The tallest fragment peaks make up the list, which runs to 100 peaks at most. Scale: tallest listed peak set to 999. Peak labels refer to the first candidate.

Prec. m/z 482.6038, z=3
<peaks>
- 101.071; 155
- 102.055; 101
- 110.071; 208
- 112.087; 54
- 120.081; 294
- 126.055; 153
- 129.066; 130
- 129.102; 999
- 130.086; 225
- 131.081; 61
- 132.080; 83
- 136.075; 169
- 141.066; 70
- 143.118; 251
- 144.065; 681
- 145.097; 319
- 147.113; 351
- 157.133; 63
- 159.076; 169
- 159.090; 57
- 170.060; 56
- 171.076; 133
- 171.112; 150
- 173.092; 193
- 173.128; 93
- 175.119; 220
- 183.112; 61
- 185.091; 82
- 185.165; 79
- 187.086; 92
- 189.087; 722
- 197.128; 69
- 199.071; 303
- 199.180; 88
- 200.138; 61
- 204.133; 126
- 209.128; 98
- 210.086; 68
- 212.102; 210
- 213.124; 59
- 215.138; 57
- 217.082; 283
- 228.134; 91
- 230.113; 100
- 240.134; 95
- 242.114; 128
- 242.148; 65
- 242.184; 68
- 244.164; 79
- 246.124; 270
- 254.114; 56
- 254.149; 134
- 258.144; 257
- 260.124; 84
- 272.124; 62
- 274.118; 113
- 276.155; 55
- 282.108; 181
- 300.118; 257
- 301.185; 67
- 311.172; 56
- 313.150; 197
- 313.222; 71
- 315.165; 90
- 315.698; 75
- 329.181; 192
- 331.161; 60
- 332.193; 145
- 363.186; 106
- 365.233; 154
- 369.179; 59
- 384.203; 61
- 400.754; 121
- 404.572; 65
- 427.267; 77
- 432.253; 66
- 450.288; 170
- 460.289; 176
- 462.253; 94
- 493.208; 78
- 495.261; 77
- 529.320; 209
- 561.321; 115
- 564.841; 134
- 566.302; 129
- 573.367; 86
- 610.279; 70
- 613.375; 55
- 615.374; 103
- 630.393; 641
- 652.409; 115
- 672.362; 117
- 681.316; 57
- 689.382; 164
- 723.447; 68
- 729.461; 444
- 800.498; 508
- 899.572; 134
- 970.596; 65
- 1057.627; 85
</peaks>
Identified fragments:
- immonium Q, 101.071
- y1-H2O, 129.102
- y1-NH3, 130.086
- y1, 147.113
- a2, 189.087
- b2-H2O, 199.071
- y2, 204.133
- int(ASA-H2O), 212.102
- b2, 217.082
- int(AVG), 228.134
- int(ASA), 230.113
- int(SAV-H2O), 240.134
- int(TAS-H2O), 242.114
- int(AVA), 242.148
- int(SAV), 258.144
- int(TAS), 260.124
- b3-H2O, 300.118
- y3-NH3, 315.165
- y6^2, 315.698
- int(ASAV), 329.181
- int(TASA), 331.161
- y3, 332.193
- y7^2, 365.233
- y8^2, 400.754
- int(GLKQ), 427.267
- y9^2, 450.288
- y4, 460.289
- y11^2, 529.320
- y12^2, 564.841
- y5, 573.367
- y6-NH3, 613.375
- y13^2, 615.374
- y6, 630.393
- y7, 729.461
- y8, 800.498
- y9, 899.572
- y10, 970.596
- y11, 1057.627
Proposed sequence: DTTASAVAVGLKQGK
Conf.: confident
Mods: none; Calculated mass: 1444.7886 Da; Error: +0.7 ppm; Matched intensity: 53%; Backbone bonds with an ion: 13 of 14; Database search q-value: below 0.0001; Source protein: Trifunctional enzyme subunit alpha, mitochondrial (Hadha, Q64428); Taxon: Rattus norvegicus; Residues the ladder does not order: D1-T2

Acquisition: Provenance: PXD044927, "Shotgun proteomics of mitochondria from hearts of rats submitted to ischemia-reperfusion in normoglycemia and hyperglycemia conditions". The sample comes from Rattus norvegicus. Sample details: material: cardiac mitochondria; treatment: ex vivo ischemia-reperfusion; medium: hyperglycemic Krebs-Henseleit buffer. The sample was digested using trypsin. Mass spectrometer: Q Exactive HF.